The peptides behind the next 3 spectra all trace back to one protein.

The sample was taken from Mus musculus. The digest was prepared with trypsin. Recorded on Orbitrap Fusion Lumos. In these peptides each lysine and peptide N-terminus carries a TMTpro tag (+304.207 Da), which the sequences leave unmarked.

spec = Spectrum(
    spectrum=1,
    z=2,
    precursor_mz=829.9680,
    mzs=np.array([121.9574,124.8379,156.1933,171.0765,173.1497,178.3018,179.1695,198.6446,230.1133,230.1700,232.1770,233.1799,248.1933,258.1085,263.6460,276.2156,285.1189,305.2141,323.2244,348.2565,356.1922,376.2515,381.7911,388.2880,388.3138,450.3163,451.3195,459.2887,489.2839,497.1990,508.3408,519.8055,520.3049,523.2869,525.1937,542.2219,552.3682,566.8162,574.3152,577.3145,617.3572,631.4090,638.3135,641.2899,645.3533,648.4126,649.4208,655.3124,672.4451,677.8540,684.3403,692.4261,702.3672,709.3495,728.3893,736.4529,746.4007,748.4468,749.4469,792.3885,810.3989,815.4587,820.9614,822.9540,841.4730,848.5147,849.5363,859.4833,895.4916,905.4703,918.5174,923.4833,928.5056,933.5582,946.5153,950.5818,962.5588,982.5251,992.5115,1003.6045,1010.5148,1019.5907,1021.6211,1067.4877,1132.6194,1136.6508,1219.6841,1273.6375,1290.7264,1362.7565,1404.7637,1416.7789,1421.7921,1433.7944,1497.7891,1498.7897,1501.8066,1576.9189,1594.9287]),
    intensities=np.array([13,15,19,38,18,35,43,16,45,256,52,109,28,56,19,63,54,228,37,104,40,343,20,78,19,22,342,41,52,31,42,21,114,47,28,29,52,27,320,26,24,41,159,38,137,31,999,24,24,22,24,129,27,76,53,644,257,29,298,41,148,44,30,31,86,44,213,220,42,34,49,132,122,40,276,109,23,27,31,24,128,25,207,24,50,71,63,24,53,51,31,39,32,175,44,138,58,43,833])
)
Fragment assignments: y1 +K (451.3195), y2 +T (552.3682), y3 +P (649.4208), y4 +S (736.4529), y5 +L (849.5363), y6 +T (950.5818), y7 +A (1021.6211), y8 +D (1136.6508), b1 +A (376.2515), b2 +M[+15.9949] (523.2869), b3 +D (638.3135), b4 +A (709.3495), b5 +T (810.3989), b6 +L (923.4833), b7 +S (1010.5148), y3-H2O (631.4090), y6-NH3 (933.5582), y7-H2O (1003.6045), y9-CH4SO (1219.6841), b2-CH4SO (459.2887), b3-CH4SO (574.3152), b4-CH4SO (645.3533), b5-CH4SO (746.4007), b5-H2O (792.3885), b6-CH4SO (859.4833), b6-H2O (905.4703), b7-CH4SO (946.5153), b7-H2O (992.5115), a1 (348.2565), a6 (895.4916), a7 (982.5251), precursor-H2O++ (820.9614), tag ion (305.2141)
ID: AM[+15.9949]DATLSPTK
Assignment confidence: near certain

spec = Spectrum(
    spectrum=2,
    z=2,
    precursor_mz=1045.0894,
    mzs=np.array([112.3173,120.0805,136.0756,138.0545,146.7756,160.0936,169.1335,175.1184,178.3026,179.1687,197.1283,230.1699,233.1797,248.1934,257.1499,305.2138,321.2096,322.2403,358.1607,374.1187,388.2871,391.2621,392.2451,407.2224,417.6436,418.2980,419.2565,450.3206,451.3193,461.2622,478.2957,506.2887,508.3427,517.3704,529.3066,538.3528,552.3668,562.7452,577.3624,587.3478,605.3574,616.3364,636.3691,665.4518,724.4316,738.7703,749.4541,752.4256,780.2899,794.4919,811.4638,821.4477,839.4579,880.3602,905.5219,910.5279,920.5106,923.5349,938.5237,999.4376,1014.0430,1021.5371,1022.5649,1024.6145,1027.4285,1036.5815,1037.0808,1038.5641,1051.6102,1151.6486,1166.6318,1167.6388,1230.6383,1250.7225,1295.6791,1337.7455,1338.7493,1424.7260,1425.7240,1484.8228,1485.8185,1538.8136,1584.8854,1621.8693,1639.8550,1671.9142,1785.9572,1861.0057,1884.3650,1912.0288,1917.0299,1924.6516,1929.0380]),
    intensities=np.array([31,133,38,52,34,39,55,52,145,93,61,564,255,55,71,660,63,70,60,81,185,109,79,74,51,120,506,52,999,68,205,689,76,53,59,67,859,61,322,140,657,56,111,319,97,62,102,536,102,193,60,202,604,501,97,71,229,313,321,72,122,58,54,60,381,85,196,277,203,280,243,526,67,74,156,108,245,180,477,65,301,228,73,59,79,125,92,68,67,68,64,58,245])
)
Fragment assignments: y1 +K (451.3193), y2 +T (552.3668), y3 +I (665.4518), y4 +E (794.4919), y5 +E (923.5349), y6 +D (1038.5641), y7 +L (1151.6486), y8 +V (1250.7225), y9 +S (1337.7455), y10 +F (1484.8228), b1 +N (419.2565), b2 +S (506.2887), b3 +V (605.3574), b4 +F (752.4256), b5 +S (839.4579), b6 +V (938.5237), b7 +L (1051.6102), b8 +D (1166.6318), b9 +E (1295.6791), b10 +E (1424.7260), y5-H2O (905.5219), y6-NH3 (1021.5371), b3-H2O (587.3478), b5-H2O (821.4477), b6-H2O (920.5106), a1 (391.2621), a2 (478.2957), a3 (577.3624), a4 (724.4316), a5 (811.4638), a6 (910.5279), precursor-NH3++ (1036.5815), int. LDE (358.1607), int. DEE (374.1187), imm F (120.0805), tag ion (305.2138), precursor-NH3++ 13C (1037.0808)
ID: NSVFSVLDEEITK
Assignment confidence: near certain

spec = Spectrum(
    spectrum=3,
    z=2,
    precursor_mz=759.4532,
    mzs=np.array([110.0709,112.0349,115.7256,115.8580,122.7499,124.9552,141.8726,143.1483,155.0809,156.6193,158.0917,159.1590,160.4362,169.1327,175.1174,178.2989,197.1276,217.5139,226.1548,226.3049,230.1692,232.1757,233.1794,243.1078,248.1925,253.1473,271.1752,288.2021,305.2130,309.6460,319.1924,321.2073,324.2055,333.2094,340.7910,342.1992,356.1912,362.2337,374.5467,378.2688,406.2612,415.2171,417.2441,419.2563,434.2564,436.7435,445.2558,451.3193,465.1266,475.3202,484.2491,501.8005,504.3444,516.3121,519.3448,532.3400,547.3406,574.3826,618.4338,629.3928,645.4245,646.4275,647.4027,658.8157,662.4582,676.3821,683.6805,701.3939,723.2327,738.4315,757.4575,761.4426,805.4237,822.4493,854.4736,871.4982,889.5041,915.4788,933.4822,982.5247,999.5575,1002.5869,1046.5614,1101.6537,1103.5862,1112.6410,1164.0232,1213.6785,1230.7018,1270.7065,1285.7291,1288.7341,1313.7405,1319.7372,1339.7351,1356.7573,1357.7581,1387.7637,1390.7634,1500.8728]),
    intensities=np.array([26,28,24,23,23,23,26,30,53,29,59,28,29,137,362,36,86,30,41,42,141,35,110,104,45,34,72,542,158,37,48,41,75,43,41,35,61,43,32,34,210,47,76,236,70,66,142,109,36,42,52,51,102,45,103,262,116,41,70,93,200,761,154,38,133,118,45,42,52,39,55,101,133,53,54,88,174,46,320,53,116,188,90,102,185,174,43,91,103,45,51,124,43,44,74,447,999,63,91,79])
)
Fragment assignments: y1 +R (175.1174), y2 +L (288.2021), y3 +E (417.2441), y4 +V (516.3121), y5 +L (629.3928), y6 +Q (757.4575), y7 +N (871.4982), y8 +Q (999.5575), y9 +L (1112.6410), b1 +T (406.2612), b2 +L (519.3448), b3 +Q (647.4027), b4 +N (761.4426), b5 +Q (889.5041), b6 +L (1002.5869), b7 +V (1101.6537), b8 +E (1230.7018), y1-NH3 (158.0917), y2-NH3 (271.1752), y7-NH3 (854.4736), y8-NH3 (982.5247), b8-NH3 (1213.6785), a1 (378.2688), int. LVE (342.1992), int. LQN (356.1912), int. LQNQ (484.2491), tag ion (305.2130)
ID: TLQNQLVELR
Assignment confidence: near certain

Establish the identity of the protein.
Microtubule-actin cross-linking factor 1, isoforms 1/2/3/4 (Macf1, Q9QXZ0).